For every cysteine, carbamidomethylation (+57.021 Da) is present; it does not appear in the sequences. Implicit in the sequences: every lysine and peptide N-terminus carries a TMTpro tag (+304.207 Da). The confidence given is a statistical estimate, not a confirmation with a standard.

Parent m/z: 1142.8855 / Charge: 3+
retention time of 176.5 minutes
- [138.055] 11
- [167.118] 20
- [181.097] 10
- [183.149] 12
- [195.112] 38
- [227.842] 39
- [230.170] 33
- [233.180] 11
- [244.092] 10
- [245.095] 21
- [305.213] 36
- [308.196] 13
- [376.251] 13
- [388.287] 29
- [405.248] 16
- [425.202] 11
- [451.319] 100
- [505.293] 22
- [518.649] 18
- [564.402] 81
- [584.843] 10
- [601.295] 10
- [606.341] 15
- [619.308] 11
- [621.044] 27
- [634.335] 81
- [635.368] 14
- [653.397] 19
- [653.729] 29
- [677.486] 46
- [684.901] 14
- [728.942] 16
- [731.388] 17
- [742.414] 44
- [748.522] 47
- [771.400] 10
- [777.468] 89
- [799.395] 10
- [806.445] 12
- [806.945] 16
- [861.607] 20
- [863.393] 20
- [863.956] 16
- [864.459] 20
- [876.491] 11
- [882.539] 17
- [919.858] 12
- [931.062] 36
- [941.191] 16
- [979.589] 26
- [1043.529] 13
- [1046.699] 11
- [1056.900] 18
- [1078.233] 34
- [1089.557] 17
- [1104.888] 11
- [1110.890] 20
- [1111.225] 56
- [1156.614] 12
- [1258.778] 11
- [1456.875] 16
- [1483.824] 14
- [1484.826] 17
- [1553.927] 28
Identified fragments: y1 +K 451.319 | y2 +L 564.402 | y3 +I 677.486 | y4 +A 748.522 | y5 +L 861.607 | b5²⁺ 584.843 | b6²⁺ +T 635.368 | b7²⁺ +V 684.901 | b8 +D 1483.824 | b8²⁺ 742.414 | b9²⁺ +Q 806.445 | tag ion 305.213 | b9²⁺ M+1 806.945 | b8 M+1 1484.826
Best candidate: SKQSETVDQNS(+79.97)DS(+79.97)DEM(+15.99)LAILK
Probability: 0.99
Alternatives: -
Modified residues: phosphorylation on S11, phosphorylation on S13 and oxidation on M16 | Calculated mass: 3425.6496 Da | Matched intensity: 30% | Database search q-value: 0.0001 | Organism: Homo sapiens

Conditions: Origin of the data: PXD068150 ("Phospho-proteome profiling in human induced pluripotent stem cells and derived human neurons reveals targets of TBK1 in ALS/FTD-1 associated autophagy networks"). The sample analysed here came from Homo sapiens. Conditions of this sample: method: TMTpro 18-plex, Orbitrap HCD MS2. For digestion, trypsin was used. Fragmentation was carried out by HCD.